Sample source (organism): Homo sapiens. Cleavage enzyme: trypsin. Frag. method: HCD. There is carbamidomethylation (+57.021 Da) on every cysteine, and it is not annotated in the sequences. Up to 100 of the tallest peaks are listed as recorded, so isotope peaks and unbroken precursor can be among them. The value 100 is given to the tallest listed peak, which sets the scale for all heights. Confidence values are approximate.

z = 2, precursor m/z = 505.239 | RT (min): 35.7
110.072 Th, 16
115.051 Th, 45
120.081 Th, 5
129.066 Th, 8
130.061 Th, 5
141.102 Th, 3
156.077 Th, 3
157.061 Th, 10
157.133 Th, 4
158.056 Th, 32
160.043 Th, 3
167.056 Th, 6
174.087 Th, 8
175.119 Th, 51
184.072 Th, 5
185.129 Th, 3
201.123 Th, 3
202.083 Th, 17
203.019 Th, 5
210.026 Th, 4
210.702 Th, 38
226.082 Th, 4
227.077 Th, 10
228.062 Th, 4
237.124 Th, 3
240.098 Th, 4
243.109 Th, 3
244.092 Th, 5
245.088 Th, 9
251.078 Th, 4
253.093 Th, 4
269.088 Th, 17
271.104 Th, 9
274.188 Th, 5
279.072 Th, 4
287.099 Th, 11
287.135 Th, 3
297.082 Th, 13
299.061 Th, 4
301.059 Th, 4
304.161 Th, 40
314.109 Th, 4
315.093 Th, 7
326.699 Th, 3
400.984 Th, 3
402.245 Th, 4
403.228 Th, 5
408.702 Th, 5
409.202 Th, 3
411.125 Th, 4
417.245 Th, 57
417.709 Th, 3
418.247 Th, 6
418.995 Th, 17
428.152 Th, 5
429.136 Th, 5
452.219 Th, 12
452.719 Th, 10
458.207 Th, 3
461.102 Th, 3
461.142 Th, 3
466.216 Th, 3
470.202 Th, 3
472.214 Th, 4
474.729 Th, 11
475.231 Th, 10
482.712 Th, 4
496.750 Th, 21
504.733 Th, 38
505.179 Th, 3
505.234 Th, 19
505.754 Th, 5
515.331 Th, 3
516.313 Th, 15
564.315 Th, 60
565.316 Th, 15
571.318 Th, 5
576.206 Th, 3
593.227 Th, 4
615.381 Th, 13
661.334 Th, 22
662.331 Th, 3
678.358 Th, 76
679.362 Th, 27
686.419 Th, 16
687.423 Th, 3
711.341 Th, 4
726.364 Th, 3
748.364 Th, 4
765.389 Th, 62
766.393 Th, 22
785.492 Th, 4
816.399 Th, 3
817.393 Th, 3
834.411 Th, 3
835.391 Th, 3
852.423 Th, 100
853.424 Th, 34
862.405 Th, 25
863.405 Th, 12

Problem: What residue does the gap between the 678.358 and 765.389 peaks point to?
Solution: A gap of 87.031 fits serine (S), residue mass 87.032.

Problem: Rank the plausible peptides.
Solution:
1. [+43.0058]-NSSNFIER, probability 0.99

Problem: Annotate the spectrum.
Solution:
120.08: imm F
130.06: a1
158.06: b1
174.09: int SN-28
175.12: y1
184.07: int SN-18
202.08: int SN
227.08: b2-18
228.06: b2-17
245.09: b2
287.14: y2-17
304.16: y2
314.11: b3-18
315.09: b3-17
417.25: y3
417.71: y7-18(2+)
418.25: y3 isotope
428.15: b4-18
429.14: b4-17
564.32: y4
565.32: y4 isotope
576.21: b5-17
593.23: b5
661.33: y5-17
678.36: y5
679.36: y5 isotope
748.36: y6-17
765.39: y6
766.39: y6 isotope
834.41: y7-18
835.39: y7-17
852.42: y7
853.42: y7 isotope

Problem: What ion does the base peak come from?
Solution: The peak at m/z 852.423 is y7: the last 7 residues (SSNFIER), charge 1+.

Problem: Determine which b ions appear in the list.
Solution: b1, b2 and b5.

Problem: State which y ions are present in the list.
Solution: y1, y2, y3, y4, y5, y6 and y7.

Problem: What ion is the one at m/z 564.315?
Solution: m/z 564.315 corresponds to y4, i.e. the last 4 residues (FIER), charge 1+.